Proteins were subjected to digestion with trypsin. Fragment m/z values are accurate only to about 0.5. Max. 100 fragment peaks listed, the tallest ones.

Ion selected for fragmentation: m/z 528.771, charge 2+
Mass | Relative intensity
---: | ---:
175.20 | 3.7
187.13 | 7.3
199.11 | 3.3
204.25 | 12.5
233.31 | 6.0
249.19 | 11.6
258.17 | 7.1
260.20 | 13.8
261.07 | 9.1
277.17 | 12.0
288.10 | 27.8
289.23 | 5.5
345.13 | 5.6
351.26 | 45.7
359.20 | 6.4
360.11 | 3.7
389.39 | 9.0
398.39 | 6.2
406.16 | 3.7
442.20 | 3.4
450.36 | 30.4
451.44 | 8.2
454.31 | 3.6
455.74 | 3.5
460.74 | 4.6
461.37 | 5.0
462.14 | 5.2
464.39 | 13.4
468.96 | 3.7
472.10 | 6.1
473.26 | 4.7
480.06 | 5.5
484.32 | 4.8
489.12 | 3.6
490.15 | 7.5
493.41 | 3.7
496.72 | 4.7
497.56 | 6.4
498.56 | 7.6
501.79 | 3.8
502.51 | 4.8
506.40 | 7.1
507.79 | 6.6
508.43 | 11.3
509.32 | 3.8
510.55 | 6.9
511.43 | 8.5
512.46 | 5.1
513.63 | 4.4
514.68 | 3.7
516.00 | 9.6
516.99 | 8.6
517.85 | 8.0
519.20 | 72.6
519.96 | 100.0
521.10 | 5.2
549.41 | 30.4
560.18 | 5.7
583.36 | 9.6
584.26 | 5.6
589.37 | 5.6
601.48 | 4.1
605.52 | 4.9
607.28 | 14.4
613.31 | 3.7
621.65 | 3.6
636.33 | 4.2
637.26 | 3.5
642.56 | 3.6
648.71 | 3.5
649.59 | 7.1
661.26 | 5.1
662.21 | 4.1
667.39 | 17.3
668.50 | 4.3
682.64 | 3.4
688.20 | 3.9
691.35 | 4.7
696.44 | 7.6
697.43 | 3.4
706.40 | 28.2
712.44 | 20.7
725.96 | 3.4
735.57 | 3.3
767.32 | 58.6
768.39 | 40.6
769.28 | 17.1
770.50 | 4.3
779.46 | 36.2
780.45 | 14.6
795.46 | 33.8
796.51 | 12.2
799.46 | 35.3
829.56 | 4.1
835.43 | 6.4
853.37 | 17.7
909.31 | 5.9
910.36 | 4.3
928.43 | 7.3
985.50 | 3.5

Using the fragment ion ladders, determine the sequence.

Precursor record: m/z 528.771 | charge 2+ | neutral mass 1055.527 Da.

y-ion series, C-terminus onward, starting at 19.018 (water plus a proton):
y2 204.25: +185.23 = a mass that would fit A + N, or G + K/Q
y3 351.26: +147.01 = F
y4 450.36: +99.10 = V
y5 549.41: +99.05 = V
y6 712.44: +163.03 = Y
y7 799.46: +87.02 = S
y? 985.50: +186.04 = a mass that would fit W, or A + D, or E + G, or S + V
Remaining mass between the last y ion and MH+: 71.03 = A

From a start of one proton (1.007), the b ions read from the N-terminal end:
b? 258.17: +257.16 = a mass that would fit A + W, or E + K/Q, or R + T
b? 345.13: +86.96 = S
b? 607.28: +262.15 = a mass that would fit D + F, or D + M(+15.99), or M + M, or V + Y
b? 706.40: +99.12 = V
b? 853.37: +146.97 = F
MH+ less water exceeds the last b ion by 185.15, corresponding to a mass that would fit A + N, or G + K/Q

So far the sequence reads A<gap 186.04>SYVVF<gap 185.23>, with masses in place of the unread parts.

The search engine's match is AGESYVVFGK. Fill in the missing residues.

GE accounts for the 186.04 gap (calc. 186.064).
GK accounts for the 185.23 gap (calc. 185.116).
The whole peptide comes to 1055.529 Da, against 1055.527 measured.

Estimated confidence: firm, 99%
Fragment assignments:
187.13 y2-NH3
204.25 y2
258.17 b3
345.13 b4
351.26 y3
450.36 y4
451.44 y4 iso1
490.15 b5-H2O
519.96 parent-H2O++
549.41 y5
589.37 b6-H2O
607.28 b6
706.40 b7
712.44 y6
799.46 y7
835.43 b8-H2O
853.37 b8
985.50 y9